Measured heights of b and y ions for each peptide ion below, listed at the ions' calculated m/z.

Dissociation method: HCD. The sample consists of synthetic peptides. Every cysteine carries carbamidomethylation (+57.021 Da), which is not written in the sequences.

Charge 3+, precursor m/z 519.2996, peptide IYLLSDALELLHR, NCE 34
156.593 1 y2^2
175.119 23 y1
213.135 1 y3^2
269.677 2 y4^2
277.155 100 b2
312.178 32 y2
334.198 3 y5^2
390.239 16 b3
390.740 5 y6^2
425.262 30 y3
426.259 16 y7^2
483.772 10 y8^2
503.323 1 b4
527.288 50 y9^2
538.346 41 y4
583.830 50 y10^2
640.372 37 y11^2
667.389 59 y5
705.382 1 b6
721.904 13 y12^2
776.419 3 b7
780.473 37 y6
851.510 25 y7
966.537 25 y8
1018.546 1 b9
1053.569 81 y9
1166.653 21 y10

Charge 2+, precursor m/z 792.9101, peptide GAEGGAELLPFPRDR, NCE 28
175.119 100 y1
290.146 12 y2
443.188 9 b6
450.756 10 y7^2
507.298 27 y8^2
543.300 13 y4
572.231 15 b7
664.359 73 y12^2
685.315 16 b8
728.881 20 y13^2
787.421 48 y6
798.399 19 b9
900.505 12 y7
1410.701 75 b14

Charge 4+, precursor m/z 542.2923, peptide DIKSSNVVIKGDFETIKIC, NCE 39
179.048 91 y1
229.118 15 b2
267.159 4 y4^2
292.133 59 y2
317.683 4 y5^2
323.164 2 b6^2
357.213 6 b3
372.698 2 b7^2
381.224 2 b11^3
420.228 100 y3
422.232 5 b8^2
444.245 13 b4
531.277 9 b5
533.312 42 y4
571.332 6 b11^2
605.810 11 y10^2
628.846 8 b12^2
634.359 33 y5
645.320 44 b6
662.352 13 y11^2
702.380 3 b13^2
744.389 25 b7
763.402 5 y6
843.457 8 b8
905.474 4 y16^2
956.541 6 b9
1082.519 6 y9

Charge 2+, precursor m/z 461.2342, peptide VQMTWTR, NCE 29
175.119 18 y1
228.134 28 b2
276.167 7 y2
282.150 1 y4^2
359.175 1 b3
462.246 11 y3
563.294 25 y4
694.334 100 y5
822.393 15 y6

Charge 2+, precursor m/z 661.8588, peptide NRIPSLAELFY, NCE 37
182.081 13 y1
271.151 7 b2
329.150 19 y2
341.206 2 b6^2
376.724 7 b7^2
384.235 6 b3
441.246 4 b8^2
568.320 5 b5
681.404 17 b6
752.441 18 b7
881.484 100 b8
994.568 26 b9
1141.636 3 b10

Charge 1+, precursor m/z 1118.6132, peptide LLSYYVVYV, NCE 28
227.175 16 b2
281.150 35 y2
314.207 46 b3
477.271 33 b4
640.334 73 b5
739.403 100 b6
838.471 48 b7

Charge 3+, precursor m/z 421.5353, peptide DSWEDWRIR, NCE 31
175.119 13 y1
203.066 7 b2
222.656 1 y3^2
288.203 5 y2
315.695 100 y4^2
373.209 15 y5^2
437.730 51 y6^2
444.304 1 y3
530.770 61 y7^2
574.286 11 y8^2
630.383 2 y4
745.410 1 y5
874.453 1 y6

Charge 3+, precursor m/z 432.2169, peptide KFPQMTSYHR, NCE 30
156.593 4 y2^2
175.119 44 y1
238.124 6 y3^2
251.145 3 b4^2
276.171 18 b2
281.640 8 y4^2
312.178 29 y2
332.164 9 y5^2
373.223 2 b3
397.684 1 y6^2
461.714 4 y7^2
475.241 38 y3
510.240 50 y8^2
562.273 100 y4
583.774 6 y9^2
632.323 11 b5
663.321 84 y5
794.361 66 y6
922.420 27 y7

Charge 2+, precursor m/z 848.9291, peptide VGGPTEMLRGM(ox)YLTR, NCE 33
157.097 5 b2
175.119 100 y1
214.119 6 b3
276.167 12 y2
389.251 8 y3
412.219 4 b5
541.262 10 b6
552.314 14 y4
578.802 15 y9^2
643.323 4 y10^2
654.807 4 b12^2
672.302 7 b7
711.349 4 b13^2
742.373 4 y12^2
756.371 13 y6
770.884 4 y13^2
785.386 14 b8
941.487 14 b9
998.509 9 b10
1145.544 6 b11
1308.608 4 b12
1421.692 6 b13
1522.739 5 b14